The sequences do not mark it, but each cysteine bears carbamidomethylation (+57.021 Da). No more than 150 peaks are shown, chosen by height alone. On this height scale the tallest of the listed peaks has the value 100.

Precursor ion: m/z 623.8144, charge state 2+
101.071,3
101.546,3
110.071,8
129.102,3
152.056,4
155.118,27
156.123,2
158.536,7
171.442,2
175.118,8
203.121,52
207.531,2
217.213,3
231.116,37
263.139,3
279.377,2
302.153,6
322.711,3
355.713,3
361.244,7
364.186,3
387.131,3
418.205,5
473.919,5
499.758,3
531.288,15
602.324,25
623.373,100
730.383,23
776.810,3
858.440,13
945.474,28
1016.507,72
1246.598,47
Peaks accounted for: 175.12 y(1) +R, 418.21 y(3) +QD, 531.29 y(4) +L, 602.32 y(5) +A, 730.38 y(6) +Q, 858.44 y(7) +Q, 945.47 y(8) +S, 1016.51 y(9) +A, 231.12 b(2) +VM, 302.15 b(3) +A, 499.76 y(9)-H2O 2+, 203.12 a(2), 101.07 Imm-Q
Peptide candidates: {"VMASQQALQDR": "firm"}
Precursor mass error: +0.5 ppm
Protein: Protease 2 (ptrB, P24555)

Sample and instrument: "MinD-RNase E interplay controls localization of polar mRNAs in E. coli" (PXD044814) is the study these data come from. The sample was prepared from Escherichia coli. The study asks which proteins localize E. coli mRNAs to the cell poles. Polar transcripts tagged with MS2 binding sites, or an untagged binding-site control, were expressed in a minicell-producing strain. Proteins bound to MS2-GFP were pulled down from purified minicells with anti-GFP and identified by LC-MS/MS. Digestion: trypsin. The instrument in this experiment was Q Exactive Plus. The peak lists were processed by MaxQuant, which moves fragments of known charge to their 1+ m/z.